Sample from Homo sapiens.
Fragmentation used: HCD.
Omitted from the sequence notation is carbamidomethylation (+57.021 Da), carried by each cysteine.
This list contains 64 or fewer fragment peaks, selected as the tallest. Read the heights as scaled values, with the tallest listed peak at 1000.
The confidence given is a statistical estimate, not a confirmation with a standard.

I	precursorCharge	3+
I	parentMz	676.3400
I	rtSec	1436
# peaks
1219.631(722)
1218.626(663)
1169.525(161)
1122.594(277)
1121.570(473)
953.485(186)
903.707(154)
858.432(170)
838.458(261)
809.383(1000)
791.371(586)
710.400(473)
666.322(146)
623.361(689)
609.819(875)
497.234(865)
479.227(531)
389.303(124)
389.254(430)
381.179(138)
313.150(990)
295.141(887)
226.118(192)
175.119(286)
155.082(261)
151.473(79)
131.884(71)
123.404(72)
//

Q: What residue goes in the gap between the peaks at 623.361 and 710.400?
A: Delta = 87.039; match: serine (S) (residue mass 87.032).

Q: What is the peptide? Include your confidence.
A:
#1 PGASPSPSQPPADQSPHTLR (prob. 90%)

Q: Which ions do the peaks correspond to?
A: 155.082 [b2], 175.119 [y1], 226.118 [b3], 295.141 [b4-H2O], 313.150 [b4], 381.179 [PPAD internal], 389.254 [y3], 479.227 [b6-H2O], 497.234 [b6], 609.819 [y11 2+], 623.361 [y5], 710.400 [y6], 791.371 [b9-H2O], 809.383 [b9], 838.458 [y7], 953.485 [y8], 1121.570 [y10], 1218.626 [y11], 1219.631 [y11 isotope]

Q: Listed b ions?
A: b2, b3, b4, b6 and b9.

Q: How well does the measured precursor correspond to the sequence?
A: The calculated value is m/z 676.3362, and the resulting error is +5.6 ppm.

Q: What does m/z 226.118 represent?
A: The peak at m/z 226.118 belongs to b3, i.e. the first 3 residues (PGA), charge 1+.

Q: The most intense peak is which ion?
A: The ion b9 gives the peak at m/z 809.383; it corresponds to the first 9 residues (PGASPSPSQ), charge 1+.